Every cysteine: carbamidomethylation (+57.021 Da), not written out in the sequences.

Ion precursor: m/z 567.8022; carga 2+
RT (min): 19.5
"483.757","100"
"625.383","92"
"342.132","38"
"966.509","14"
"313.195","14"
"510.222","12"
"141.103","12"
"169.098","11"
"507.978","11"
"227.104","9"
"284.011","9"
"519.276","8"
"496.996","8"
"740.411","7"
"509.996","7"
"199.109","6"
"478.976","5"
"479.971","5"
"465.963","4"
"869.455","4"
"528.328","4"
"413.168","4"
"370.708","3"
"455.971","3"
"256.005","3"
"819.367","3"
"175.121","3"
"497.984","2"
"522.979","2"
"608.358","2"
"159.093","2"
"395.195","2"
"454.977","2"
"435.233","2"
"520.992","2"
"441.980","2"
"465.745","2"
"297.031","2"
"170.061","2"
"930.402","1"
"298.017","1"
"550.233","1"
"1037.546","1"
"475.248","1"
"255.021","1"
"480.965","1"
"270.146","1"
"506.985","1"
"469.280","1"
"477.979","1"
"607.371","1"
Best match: PAPEDPPKQR
Confidence: 99%
Mass error: +6.1 ppm
Intensity explained: 81%
Backbone bonds with an ion: 7 of 9
Protein: Tumor necrosis factor alpha-induced protein 3 (TNFAIP3, P21580)
Order not fixed by the main ion series: P7-Q9
Peaks accounted for: 175.121 y1 +R, 528.328 y4 +PKQ, 625.383 y5 +P, 313.195 y5(2+), 740.411 y6 +D, 370.708 y6(2+), 869.455 y7 +E, 435.233 y7(2+), 966.509 y8 +P, 483.757 y8(2+), 1037.546 y9 +A, 519.276 y9(2+), 169.098 b2 +PA, 395.195 b4 +PE, 510.222 b5 +D, 608.358 y5-NH3, 475.248 y8-NH3(2+), 141.103 a2, 199.109 int. PE-CO, 227.104 int. PE, 342.132 int. PED, 413.168 int. APED

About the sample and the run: The sample under study is from Homo sapiens. Fragmentation by HCD.